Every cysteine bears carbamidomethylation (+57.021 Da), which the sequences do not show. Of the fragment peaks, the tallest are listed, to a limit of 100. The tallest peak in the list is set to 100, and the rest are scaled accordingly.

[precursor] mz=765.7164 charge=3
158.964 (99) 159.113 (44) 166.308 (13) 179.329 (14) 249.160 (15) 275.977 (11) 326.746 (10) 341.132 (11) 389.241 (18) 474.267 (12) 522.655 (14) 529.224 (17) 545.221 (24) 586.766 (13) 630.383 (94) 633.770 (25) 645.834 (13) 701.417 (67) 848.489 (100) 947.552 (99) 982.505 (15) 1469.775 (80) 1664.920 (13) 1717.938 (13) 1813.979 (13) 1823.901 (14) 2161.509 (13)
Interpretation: SVDNEVGDGTTSSVVFAGALLEK - probable
Modified residues: none
Elemental formula: C98H159N25O38
Precursor mass error: -0.2 ppm
Backbone bonds with an ion: 6 of 22
From protein: Archaeal thermosome (ths5, A0A060HJE7)
Location: 92-114
Observed mass: 2294.127 Da
Identified fragments: 389.241 is y3, 630.383 is y6, 701.417 is y7, 848.489 is y8, 947.552 is y9, 545.221 is b5, 159.113 is a2

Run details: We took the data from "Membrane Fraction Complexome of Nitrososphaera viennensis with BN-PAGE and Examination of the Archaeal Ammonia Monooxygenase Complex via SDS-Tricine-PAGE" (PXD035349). Sample: Nitrososphaera viennensis EN76. The digestion used trypsin. The data come from Q Exactive HF. Fragment peaks have been charge-reduced to 1+ wherever their charge could be determined.